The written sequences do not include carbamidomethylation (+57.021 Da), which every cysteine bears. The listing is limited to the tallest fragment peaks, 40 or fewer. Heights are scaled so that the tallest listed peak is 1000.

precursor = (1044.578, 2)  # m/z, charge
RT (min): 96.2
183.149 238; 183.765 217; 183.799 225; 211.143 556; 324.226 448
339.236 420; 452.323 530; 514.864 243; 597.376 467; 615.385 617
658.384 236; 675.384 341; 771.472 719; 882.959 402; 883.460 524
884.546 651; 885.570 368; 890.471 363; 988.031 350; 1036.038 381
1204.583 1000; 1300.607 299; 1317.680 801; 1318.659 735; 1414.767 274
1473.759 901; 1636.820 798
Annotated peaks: a2 = 183.149 | b2 = 211.143 | b3 = 324.226 | internal PLK = 339.236 | b4 = 452.323 | b5-H2O = 597.376 | b5 = 615.385 | internal PLKYGV = 658.384 | y7 = 675.384 | b7 = 771.472 | y17²⁺ = 882.959 | y17²⁺ 13C = 883.460 | b8 = 884.546 | y9 = 890.471 | y19²⁺ = 988.031 | y12 = 1204.583 | y13 = 1317.680 | y15 = 1473.759 | y16 = 1636.820
Sequences that fit: {"IPLKYGVIGQETNGPGGLFK": "probable, 90%"}
PTMs: none; Chemical formula: C97H154N24O27; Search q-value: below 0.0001; Protein: 6-phospho-beta-glucosidase (BATR1942_17235, A0ABM5M2X5); Protein positions: 102-121; Observed mass: 2087.141 Da; Stretches of unproven order: G6-V7, G9-E11, T12-N13, G14-K20

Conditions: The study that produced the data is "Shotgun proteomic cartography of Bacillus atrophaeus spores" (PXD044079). The sample analysed here came from Bacillus atrophaeus ATCC 9372. Conditions of this sample: strain: ATCC 9372; material: spores; extract: SDS-PAGE single band, trypsin digest. Digest: trypsin. Data acquired on Q Exactive HF.